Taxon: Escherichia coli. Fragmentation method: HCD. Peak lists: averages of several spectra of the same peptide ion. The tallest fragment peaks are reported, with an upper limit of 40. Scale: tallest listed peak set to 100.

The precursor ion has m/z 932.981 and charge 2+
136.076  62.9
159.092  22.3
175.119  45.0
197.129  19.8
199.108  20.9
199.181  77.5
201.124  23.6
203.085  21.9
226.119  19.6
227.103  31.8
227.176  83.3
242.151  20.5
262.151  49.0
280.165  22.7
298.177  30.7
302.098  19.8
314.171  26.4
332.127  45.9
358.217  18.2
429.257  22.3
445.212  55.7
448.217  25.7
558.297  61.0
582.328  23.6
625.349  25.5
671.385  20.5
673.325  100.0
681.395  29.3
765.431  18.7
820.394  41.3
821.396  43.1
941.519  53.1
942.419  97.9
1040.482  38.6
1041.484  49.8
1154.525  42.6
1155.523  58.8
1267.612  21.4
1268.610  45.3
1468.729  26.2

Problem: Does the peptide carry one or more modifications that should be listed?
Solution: No modifications to list.

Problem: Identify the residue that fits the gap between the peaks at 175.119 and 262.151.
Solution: Measured gap 87.032 versus residue mass 87.032: a match to serine (S).

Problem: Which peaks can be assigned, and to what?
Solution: y1 +R 175.119, y2 +S 262.151, y4 +GE 448.217, y6 +PQ 673.325, y7 +F 820.394, y9 +GY 1040.482, y10 +N 1154.525, y11 +I 1267.612, imm. Y 136.076, y7+i 821.396, y9+i 1041.484, y10+i 1155.523

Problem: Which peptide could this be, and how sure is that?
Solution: LGNITVINGYFPQGESR, 0.99

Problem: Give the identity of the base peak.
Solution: Assignment for m/z 673.325: y6, i.e. the last 6 residues (PQGESR), charge 1+.

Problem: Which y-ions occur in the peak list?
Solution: y1, y2, y4, y6, y7, y9, y10 and y11.

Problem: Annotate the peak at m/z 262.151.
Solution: The identity of the m/z 262.151 peak is y2: the last 2 residues (SR), charge 1+.